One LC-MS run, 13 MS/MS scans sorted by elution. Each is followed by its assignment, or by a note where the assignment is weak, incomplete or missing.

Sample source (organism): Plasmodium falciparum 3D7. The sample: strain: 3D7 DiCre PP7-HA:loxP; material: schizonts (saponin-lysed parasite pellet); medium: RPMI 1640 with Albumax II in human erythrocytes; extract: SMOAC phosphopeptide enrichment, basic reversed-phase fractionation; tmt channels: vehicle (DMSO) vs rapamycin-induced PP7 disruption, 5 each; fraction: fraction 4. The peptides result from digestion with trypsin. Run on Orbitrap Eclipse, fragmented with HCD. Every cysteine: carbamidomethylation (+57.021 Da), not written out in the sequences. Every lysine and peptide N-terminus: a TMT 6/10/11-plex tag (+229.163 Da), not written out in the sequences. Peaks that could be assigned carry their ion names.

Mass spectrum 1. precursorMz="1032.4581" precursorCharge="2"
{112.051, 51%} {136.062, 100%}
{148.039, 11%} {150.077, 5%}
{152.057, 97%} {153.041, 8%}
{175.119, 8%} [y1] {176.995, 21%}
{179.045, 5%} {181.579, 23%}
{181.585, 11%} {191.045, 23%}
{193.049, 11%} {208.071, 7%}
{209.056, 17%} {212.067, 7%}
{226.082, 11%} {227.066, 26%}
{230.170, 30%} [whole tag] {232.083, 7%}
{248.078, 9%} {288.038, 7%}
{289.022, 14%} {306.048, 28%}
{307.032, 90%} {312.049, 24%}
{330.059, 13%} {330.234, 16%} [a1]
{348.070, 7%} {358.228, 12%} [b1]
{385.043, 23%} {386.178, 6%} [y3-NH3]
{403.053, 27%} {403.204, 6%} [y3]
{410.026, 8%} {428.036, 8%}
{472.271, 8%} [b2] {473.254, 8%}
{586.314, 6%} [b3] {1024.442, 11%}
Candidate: QNNNNNNNYNNNNNR
Estimated confidence: 0.90
Mods: only the fixed ones
Calculated mass: 2062.9116 Da
Matched intensity: 11%
Cleavages seen: 5 of 14
Protein match: Nucleoporin NUP313, putative (PF3D7_1446500, Q8IL08)
Precursor neutral mass: 2062.902 Da

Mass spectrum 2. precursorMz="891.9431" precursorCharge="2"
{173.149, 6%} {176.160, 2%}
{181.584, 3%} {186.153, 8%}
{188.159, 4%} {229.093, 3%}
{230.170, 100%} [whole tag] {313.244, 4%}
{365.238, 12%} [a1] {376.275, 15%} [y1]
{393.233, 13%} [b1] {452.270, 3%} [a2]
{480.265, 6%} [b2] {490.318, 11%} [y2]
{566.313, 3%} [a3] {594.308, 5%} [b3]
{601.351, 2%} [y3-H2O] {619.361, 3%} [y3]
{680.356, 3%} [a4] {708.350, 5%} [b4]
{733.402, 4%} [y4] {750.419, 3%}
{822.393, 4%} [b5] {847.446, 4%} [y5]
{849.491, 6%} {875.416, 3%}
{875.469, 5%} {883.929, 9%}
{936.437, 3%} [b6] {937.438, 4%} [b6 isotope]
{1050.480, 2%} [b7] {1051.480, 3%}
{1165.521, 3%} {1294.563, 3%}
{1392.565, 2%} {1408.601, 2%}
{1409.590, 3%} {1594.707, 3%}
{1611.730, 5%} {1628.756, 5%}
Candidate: YSNNNNNNENK
Estimated confidence: 0.99
Mods: only the fixed ones
Calculated mass: 1781.8698 Da
Matched intensity: 70%
Cleavages seen: 10 of 10
Protein match: PHAX domain-containing protein, putative (PF3D7_1021900, Q8IJI4)
Precursor neutral mass: 1781.872 Da

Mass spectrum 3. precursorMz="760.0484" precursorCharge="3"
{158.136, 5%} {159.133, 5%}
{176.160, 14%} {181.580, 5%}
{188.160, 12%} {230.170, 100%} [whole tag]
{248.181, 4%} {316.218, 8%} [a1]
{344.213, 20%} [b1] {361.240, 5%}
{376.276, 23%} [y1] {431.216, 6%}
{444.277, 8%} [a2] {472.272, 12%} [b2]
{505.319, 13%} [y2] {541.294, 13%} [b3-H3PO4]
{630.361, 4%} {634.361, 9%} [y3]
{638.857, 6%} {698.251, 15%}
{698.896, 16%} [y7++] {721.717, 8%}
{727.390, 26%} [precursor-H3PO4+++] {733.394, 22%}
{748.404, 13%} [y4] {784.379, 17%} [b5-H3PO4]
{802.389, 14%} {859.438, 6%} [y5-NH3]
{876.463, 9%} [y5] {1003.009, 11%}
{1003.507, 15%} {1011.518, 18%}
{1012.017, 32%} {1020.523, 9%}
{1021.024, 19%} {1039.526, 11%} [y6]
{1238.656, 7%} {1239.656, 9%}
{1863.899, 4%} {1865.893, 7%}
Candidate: NQS(+79.97)QDKYQNEEK
Estimated confidence: 0.99
Mods: phosphorylation on S3
Calculated mass: 2277.1247 Da
Matched intensity: 54%
Cleavages seen: 9 of 11
Protein match: U4/U6.U5 small nuclear ribonucleoprotein, putative (PF3D7_0818000, C0H4V5)
Precursor neutral mass: 2277.123 Da

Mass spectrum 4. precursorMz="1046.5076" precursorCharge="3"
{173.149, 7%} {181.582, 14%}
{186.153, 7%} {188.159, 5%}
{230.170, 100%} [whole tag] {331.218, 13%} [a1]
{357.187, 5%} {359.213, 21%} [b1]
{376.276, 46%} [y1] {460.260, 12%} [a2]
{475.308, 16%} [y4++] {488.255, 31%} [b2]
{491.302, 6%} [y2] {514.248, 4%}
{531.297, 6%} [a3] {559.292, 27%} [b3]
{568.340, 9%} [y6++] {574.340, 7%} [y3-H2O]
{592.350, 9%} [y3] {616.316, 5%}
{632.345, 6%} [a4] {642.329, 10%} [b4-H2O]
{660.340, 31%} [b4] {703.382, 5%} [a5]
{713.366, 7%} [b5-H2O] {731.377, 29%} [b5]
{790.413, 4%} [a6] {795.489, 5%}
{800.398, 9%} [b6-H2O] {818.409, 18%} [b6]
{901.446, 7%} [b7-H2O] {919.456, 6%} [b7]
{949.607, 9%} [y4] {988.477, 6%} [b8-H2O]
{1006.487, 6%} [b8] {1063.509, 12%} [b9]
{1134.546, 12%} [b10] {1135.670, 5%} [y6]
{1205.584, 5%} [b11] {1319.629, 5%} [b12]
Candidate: EEATASTSGAANQT(+79.97)TGTDADKTDK
Estimated confidence: 0.40
Could also be: EEATASTSGAANQTT(+79.97)GTDADKTDK, probability 0.30; EEATASTSGAANQTTGT(+79.97)DADKTDK, probability 0.25
These differ only in where the modification sits.
Protein match: Polyadenylate-binding protein (PF3D7_1224300, Q8I5H4)
Precursor neutral mass: 3136.501 Da

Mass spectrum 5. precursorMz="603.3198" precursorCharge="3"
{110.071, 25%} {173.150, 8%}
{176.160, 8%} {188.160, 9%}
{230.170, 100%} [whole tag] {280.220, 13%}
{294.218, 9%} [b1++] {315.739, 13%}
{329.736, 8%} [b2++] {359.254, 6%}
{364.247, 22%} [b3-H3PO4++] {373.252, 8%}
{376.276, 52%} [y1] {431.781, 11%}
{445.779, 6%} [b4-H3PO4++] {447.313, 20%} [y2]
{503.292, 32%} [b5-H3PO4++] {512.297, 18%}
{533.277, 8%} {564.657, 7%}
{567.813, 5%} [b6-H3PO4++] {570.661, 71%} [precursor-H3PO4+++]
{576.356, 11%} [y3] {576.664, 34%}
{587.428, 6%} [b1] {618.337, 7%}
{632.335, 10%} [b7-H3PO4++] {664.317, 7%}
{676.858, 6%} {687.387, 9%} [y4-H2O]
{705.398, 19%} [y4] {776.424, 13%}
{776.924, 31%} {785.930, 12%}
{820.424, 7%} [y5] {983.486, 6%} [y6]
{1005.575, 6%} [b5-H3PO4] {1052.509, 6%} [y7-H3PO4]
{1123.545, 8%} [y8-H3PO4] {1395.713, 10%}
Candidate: KAS(+79.97)YDEEAK
Estimated confidence: 0.99
Mods: phosphorylation on S3
Calculated mass: 1806.9373 Da
Matched intensity: 62%
Cleavages seen: 8 of 8
Protein match: Serine/threonine protein kinase, putative (PF3D7_1450000, Q8IKX5)
Precursor neutral mass: 1806.938 Da

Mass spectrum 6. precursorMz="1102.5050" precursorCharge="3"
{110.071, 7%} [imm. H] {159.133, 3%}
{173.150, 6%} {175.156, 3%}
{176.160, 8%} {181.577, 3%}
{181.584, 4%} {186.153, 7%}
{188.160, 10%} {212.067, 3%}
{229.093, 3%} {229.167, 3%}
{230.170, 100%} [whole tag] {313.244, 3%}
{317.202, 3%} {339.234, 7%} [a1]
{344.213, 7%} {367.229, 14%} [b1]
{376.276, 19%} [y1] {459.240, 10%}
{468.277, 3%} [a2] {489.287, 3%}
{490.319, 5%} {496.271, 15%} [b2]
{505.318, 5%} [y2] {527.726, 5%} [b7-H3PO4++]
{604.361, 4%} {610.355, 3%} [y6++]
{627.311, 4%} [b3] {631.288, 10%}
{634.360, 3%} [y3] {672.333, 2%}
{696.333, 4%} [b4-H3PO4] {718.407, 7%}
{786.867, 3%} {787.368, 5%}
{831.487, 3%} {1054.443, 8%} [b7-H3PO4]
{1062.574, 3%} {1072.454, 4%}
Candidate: HEMS(+79.97)ENDINSNNNYDNNKEEK
Estimated confidence: 0.75
Could also be: HEMSENDINSNNNY(+79.97)DNNKEEK, probability 0.10; HEMSENDINS(+79.97)NNNYDNNKEEK, probability 0.05
These differ only in where the modification sits.
Protein match: Alanine--tRNA ligase (PF3D7_1367700, Q8ID31)
Precursor neutral mass: 3304.493 Da

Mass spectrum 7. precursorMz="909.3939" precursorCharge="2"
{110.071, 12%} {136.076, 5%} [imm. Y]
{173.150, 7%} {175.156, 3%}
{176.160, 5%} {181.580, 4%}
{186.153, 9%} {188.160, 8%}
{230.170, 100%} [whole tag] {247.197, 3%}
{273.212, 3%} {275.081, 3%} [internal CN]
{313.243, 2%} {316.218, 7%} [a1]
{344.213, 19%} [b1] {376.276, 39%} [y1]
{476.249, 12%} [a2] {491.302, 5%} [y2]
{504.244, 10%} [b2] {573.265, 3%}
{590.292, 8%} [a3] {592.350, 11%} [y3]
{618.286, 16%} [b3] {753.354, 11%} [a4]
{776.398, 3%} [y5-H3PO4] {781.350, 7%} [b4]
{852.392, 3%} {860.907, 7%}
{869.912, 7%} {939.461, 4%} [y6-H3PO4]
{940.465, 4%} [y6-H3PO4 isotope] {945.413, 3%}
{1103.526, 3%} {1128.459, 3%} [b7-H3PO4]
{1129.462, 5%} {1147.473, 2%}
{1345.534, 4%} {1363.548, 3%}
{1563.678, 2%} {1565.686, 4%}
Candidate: NCNYYS(+79.97)DTDK
Estimated confidence: 0.98
Mods: phosphorylation on S6
Calculated mass: 1816.7745 Da
Matched intensity: 72%
Cleavages seen: 7 of 9
Protein match: Regulator of chromosome condensation-PP1-interacting protein (PF3D7_0919900, Q8I2V4)
Precursor neutral mass: 1816.773 Da

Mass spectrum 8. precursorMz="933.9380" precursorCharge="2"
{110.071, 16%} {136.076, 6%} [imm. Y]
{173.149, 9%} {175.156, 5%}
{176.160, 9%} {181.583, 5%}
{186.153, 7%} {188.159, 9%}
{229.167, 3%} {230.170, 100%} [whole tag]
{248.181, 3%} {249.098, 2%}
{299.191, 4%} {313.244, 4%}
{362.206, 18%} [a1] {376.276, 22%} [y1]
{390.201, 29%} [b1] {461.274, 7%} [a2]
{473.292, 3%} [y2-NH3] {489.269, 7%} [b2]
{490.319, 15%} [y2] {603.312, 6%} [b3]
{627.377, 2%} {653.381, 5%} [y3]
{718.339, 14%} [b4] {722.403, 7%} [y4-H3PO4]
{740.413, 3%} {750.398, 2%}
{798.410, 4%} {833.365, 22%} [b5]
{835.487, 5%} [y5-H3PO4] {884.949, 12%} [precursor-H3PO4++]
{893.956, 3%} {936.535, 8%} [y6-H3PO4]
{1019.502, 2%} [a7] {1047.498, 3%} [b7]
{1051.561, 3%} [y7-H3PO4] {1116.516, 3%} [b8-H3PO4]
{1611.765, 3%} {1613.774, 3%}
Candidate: CVNDDTIS(+79.97)YNK
Estimated confidence: 0.98
Mods: phosphorylation on S8
Calculated mass: 1865.8636 Da
Matched intensity: 76%
Cleavages seen: 9 of 10
Protein match: Calponin homology domain-containing protein, putative (PF3D7_1447800, Q8IKZ7)
Precursor neutral mass: 1865.861 Da

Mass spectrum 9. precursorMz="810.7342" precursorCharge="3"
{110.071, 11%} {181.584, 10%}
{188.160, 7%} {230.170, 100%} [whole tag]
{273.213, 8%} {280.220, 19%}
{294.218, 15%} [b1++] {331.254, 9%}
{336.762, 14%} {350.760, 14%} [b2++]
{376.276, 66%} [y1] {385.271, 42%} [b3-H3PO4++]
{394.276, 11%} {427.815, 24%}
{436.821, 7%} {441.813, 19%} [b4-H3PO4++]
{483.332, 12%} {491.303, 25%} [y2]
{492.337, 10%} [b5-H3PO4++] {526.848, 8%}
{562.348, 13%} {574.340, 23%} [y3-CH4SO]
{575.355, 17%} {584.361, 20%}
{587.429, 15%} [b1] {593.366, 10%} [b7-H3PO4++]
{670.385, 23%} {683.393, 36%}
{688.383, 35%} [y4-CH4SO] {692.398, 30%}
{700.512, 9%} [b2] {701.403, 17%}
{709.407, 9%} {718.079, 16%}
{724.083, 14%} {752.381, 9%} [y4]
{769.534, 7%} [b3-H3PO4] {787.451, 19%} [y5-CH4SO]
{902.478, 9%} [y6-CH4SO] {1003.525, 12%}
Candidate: KLS(+79.97)LTSDT(+79.97)DVNM(+15.99)DK
Estimated confidence: 0.90
Could also be: KLS(+79.97)LTS(+79.97)DTDVNM(+15.99)DK, probability 0.05
These differ only in where the modification sits.
Mods: phosphorylation on S3, phosphorylation on T8 and oxidation on M12
Calculated mass: 2429.1771 Da
Matched intensity: 55%
Cleavages seen: 5 of 13
Protein match: Intron-binding protein aquarius, putative (PF3D7_1352700, Q8IDH3)
Precursor neutral mass: 2429.181 Da

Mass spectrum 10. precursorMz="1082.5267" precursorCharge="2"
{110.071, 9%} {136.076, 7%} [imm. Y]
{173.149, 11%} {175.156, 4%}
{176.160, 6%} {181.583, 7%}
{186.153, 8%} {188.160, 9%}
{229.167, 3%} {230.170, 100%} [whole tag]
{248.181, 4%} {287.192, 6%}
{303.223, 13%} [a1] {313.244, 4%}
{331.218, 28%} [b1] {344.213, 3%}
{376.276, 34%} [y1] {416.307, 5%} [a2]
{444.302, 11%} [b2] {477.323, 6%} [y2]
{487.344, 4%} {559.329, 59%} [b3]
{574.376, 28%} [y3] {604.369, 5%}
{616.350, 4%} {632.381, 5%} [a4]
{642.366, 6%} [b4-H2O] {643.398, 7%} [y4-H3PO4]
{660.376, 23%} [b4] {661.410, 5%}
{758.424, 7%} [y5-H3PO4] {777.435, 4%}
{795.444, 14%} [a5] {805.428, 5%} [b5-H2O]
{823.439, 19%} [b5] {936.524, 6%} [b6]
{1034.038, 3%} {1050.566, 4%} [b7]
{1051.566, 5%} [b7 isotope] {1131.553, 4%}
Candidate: TLDTYINEEDS(+79.97)PTK
Estimated confidence: 0.99
Mods: phosphorylation on S11
Calculated mass: 2163.0390 Da
Matched intensity: 79%
Cleavages seen: 10 of 13
Protein match: Metacaspase-3 (MCA3, Q8ILT4)
Precursor neutral mass: 2163.039 Da

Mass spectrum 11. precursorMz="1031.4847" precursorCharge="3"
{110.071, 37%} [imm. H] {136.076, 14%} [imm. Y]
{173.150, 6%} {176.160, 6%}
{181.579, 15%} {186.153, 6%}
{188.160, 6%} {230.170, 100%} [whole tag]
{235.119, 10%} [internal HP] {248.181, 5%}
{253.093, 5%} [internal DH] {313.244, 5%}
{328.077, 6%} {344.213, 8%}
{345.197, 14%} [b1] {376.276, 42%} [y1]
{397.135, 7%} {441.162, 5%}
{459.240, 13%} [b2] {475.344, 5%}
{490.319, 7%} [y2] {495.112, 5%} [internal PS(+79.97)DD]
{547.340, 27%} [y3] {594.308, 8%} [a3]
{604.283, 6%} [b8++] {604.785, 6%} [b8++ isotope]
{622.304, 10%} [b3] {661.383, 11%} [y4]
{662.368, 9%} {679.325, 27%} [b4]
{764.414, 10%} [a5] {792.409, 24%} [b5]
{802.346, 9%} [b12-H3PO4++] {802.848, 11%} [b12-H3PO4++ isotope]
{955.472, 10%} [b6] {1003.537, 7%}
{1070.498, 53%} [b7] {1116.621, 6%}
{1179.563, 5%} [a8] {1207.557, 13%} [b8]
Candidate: DNYGLYDHPS(+79.97)DDLYLNNINGNK
Estimated confidence: 0.90
Could also be: DNYGLYDHPSDDLY(+79.97)LNNINGNK, probability 0.05
These differ only in where the modification sits.
Mods: phosphorylation on S10
Calculated mass: 3091.4330 Da
Matched intensity: 82%
Cleavages seen: 12 of 21
Protein match: Uncharacterized protein (PF3D7_0410900, Q9U0H9)
Precursor neutral mass: 3091.432 Da

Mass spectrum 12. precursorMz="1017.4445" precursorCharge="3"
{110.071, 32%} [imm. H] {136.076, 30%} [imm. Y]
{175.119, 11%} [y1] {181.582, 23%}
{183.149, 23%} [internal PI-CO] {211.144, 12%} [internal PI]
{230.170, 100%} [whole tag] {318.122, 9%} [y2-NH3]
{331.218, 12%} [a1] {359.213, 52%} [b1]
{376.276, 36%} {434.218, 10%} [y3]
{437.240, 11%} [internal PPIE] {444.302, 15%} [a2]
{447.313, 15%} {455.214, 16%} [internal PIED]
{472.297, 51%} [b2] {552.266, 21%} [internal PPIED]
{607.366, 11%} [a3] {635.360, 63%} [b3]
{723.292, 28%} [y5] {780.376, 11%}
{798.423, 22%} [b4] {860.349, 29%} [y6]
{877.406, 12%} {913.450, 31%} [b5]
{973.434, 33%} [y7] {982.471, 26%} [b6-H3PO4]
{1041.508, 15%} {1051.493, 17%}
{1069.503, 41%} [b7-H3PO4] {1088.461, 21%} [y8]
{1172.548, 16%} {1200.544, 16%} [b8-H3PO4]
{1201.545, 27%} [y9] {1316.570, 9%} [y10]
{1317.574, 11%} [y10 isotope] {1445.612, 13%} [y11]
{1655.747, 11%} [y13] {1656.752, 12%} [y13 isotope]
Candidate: EIYYDS(+79.97)SMPPIEDIDIHCEVCR
Estimated confidence: 0.50
Could also be: EIYYDSS(+79.97)MPPIEDIDIHCEVCR, probability 0.50
These differ only in where the modification sits.
Protein match: Inner membrane complex protein (PF3D7_1345600, A0A5K1K8Y1)
Precursor neutral mass: 3049.312 Da

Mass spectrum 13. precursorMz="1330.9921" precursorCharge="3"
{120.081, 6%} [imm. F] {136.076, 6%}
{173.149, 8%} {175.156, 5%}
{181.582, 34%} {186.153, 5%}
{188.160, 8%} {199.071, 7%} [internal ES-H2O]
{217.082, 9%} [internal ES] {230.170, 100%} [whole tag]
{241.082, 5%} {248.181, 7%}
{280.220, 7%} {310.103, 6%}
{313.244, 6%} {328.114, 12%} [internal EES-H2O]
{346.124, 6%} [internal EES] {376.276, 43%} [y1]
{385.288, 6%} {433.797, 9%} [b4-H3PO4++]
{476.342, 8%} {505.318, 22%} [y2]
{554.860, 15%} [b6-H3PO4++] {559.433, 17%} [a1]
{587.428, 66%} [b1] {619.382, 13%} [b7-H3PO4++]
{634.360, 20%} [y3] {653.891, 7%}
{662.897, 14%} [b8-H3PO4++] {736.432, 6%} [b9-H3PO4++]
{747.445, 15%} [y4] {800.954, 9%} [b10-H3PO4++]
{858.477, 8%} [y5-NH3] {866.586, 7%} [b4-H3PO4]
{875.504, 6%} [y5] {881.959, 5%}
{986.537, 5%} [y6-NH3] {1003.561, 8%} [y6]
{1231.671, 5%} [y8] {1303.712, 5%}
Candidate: KPLS(+79.97)IEESFENSEESEESVADIQQLEEK
Estimated confidence: 0.99
Mods: phosphorylation on S4
Calculated mass: 3989.9491 Da
Matched intensity: 77%
Cleavages seen: 8 of 27
Protein match: Calmodulin (PF3D7_1246400, Q8I4W8)
Precursor neutral mass: 3989.954 Da